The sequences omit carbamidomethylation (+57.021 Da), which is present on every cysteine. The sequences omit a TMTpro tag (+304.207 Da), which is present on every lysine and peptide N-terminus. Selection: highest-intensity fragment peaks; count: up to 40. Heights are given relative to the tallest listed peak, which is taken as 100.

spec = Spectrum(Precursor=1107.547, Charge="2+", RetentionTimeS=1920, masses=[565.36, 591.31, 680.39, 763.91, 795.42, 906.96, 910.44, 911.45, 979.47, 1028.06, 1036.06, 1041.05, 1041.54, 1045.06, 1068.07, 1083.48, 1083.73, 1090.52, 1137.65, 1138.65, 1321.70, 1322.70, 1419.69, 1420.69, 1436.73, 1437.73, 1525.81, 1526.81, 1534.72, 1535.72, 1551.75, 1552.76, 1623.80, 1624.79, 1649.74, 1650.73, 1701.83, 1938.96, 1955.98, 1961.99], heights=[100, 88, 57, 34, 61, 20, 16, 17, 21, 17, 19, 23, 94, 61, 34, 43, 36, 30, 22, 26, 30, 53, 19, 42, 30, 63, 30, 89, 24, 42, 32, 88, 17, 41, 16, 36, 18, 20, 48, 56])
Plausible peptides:
* NGDNKS(+79.97)DDDNK, probability 99%
Mods: phosphorylation on S6
Theoretical neutral mass: 2213.0783 Da
Backbone bonds with an ion: 6 of 10
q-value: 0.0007
Source protein: Uncharacterized protein (PF3D7_0507800, Q8I425)
Protein positions: 1011-1021
Labelled peaks: 565.36 y2 +NK; 680.39 y3 +D; 795.42 y4 +D; 910.44 y5 +D; 1623.80 y8 +NKS(+79.97); 591.31 b3 +NGD; 1137.65 b5 +NK; 1419.69 b7 +S(+79.97)D; 1534.72 b8 +D; 1649.74 b9 +D; 979.47 y6-H3PO4; 1525.81 y8-H3PO4; 1321.70 b7-H3PO4; 1436.73 b8-H3PO4; 1551.75 b9-H3PO4; 911.45 y5 isotope; 1138.65 b5 isotope; 1535.72 b8 isotope

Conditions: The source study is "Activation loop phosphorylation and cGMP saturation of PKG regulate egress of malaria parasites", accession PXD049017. Organism: Plasmodium falciparum 3D7. The sample: strain: 3D7; material: schizonts; treatment: compound 2 for 2 h then washout for 15 min; extract: phosphopeptides (SMOAC TiO2 and Fe-NTA), high pH reversed-phase fraction; tmt mix: PKG-GFP control, pkg T695A and pkg T695E lines (rapamycin treated), 3 biological x 2 technical replicates; fraction: 4. Protease for the digest: trypsin. Setup: Orbitrap Eclipse, CID.